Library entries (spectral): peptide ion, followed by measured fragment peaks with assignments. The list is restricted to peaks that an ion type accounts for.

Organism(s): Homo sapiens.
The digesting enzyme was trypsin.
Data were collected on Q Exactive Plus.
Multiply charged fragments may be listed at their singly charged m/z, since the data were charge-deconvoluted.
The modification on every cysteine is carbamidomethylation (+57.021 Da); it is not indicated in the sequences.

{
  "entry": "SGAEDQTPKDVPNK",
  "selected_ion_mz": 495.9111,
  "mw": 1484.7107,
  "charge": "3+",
  "mz": [1270.630,1141.585,145.061,671.338,1252.616,129.102,699.852,101.071,797.452,117.066,147.113,358.209,216.098,457.278],
  "intensity": [100,80,77,52,49,45,33,30,27,26,20,19,18,15],
  "assignment": ["y11","y10","b2","y12++","y11-H2O","y1-H2O","y13++","immonium Q","y7","a2","y1","y3","b3","y4"]
}
Est. probability: 99%